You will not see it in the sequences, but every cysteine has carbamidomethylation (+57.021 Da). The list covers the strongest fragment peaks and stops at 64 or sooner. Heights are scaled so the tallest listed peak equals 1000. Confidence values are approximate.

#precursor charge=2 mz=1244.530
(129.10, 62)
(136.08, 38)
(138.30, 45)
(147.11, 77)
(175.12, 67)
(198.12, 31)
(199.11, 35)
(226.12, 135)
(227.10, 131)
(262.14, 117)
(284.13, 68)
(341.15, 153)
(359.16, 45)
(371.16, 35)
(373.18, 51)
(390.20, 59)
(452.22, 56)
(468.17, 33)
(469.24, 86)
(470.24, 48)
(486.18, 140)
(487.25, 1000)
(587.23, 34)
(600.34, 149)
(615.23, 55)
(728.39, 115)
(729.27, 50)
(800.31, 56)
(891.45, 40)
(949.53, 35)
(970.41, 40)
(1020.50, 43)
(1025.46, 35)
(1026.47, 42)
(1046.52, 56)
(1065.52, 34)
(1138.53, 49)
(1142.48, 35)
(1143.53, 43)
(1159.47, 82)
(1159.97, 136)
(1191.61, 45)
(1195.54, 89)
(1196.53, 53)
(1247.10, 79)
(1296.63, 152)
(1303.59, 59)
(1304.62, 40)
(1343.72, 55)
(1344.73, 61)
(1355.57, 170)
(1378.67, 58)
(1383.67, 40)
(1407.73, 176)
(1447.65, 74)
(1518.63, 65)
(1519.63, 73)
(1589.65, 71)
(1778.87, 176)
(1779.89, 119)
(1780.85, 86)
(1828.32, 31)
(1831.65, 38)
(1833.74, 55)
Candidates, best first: {"GLPEGSDENAYCGSCYGALPQDK": "firm, 99%"}
PTMs: only the fixed ones
Calculated monoisotopic mass: 2487.0319 Da
Protein: Endoplasmic reticulum-Golgi intermediate compartment protein (ERV46, Q59X92)
Protein's organism: Candida albicans
Precursor neutral mass: 2487.045 Da
Ion assignments:
(129.10, 62) = y1-H2O
(136.08, 38) = imm Y
(138.30, 45) = unknown
(147.11, 77) = y1
(175.12, 67) = unknown
(198.12, 31) = internal-PQ-CO
(199.11, 35) = internal-PE-CO
(226.12, 135) = internal-PQ
(227.10, 131) = internal-PE
(262.14, 117) = y2
(284.13, 68) = internal-PEG
(341.15, 153) = internal-PQD
(359.16, 45) = unknown
(371.16, 35) = unknown
(373.18, 51) = y3-NH3
(390.20, 59) = y3
(452.22, 56) = unknown
(468.17, 33) = unknown
(469.24, 86) = y4-H2O
(470.24, 48) = unknown
(486.18, 140) = internal-PEGSD
(487.25, 1000) = y4
(587.23, 34) = unknown
(600.34, 149) = y5
(615.23, 55) = unknown
(728.39, 115) = y7
(729.27, 50) = unknown
(800.31, 56) = unknown
(891.45, 40) = y8
(949.53, 35) = unknown
(970.41, 40) = b10
(1020.50, 43) = unknown
(1025.46, 35) = unknown
(1026.47, 42) = unknown
(1046.52, 56) = unknown
(1065.52, 34) = unknown
(1138.53, 49) = y10
(1142.48, 35) = unknown
(1143.53, 43) = unknown
(1159.47, 82) = y21^2
(1159.97, 136) = y21^2 13C
(1191.61, 45) = unknown
(1195.54, 89) = y11
(1196.53, 53) = unknown
(1247.10, 79) = unknown
(1296.63, 152) = unknown
(1303.59, 59) = unknown
(1304.62, 40) = unknown
(1343.72, 55) = unknown
(1344.73, 61) = unknown
(1355.57, 170) = y12
(1378.67, 58) = unknown
(1383.67, 40) = unknown
(1407.73, 176) = unknown
(1447.65, 74) = unknown
(1518.63, 65) = y13
(1519.63, 73) = y13 13C
(1589.65, 71) = y14
(1778.87, 176) = unknown
(1779.89, 119) = unknown
(1780.85, 86) = unknown
(1828.32, 31) = unknown
(1831.65, 38) = unknown
(1833.74, 55) = unknown

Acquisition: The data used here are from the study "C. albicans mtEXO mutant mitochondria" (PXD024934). Species of origin: Candida albicans. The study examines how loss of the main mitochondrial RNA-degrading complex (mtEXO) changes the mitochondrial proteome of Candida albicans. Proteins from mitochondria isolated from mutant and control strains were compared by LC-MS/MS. Sample conditions: material: isolated mitochondria; extract: FASP trypsin digest. The proteins underwent trypsin digestion. Fragmentation by HCD; spectra measured on LTQ Orbitrap Elite.